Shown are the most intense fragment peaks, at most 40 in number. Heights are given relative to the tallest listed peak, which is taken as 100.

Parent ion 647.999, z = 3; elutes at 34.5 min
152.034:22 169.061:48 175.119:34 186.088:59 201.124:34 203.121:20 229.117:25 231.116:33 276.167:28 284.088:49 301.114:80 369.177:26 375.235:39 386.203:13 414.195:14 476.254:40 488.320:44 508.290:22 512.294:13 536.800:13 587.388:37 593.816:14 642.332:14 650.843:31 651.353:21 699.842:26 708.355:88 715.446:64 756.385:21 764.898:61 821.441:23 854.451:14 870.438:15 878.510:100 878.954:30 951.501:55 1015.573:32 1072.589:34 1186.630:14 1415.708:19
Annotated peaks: b2-NH3 = 169.061, y1 = 175.119, b2 = 186.088, int VT = 201.124, int DL = 229.117, y2 = 276.167, b3-NH3 = 284.088, b3 = 301.114, y3 = 375.235, a4 = 386.203, b4 = 414.195, y4 = 488.320, y8^2 = 508.290, y9^2 = 536.800, y5 = 587.388, y10^2 = 593.816, y11^2 = 650.843, y12-NH3^2 = 699.842, y12^2 = 708.355, y6 = 715.446, y13-NH3^2 = 756.385, y13^2 = 764.898, y14^2 = 821.441, y15-NH3^2 = 870.438, y7 = 878.510, y15^2 = 878.954, y8 = 1015.573, y9 = 1072.589, y10 = 1186.630, y12 = 1415.708
Suggested sequence: GQDLIDNNGHYQVIVTR (prob. 0.99)
Chemical formula: C83H132N26O28
Explained intensity: 81%
Backbone bonds with an ion: 15 of 16
Stretches of unproven order: G1-Q2

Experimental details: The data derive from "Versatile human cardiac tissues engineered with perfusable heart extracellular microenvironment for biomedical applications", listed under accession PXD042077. Organism(s): Sus scrofa domesticus. Experimental condition: material: decellularized heart extracellular matrix hydrogel. The proteins underwent trypsin digestion. Acquisition: HCD on Q Exactive HF.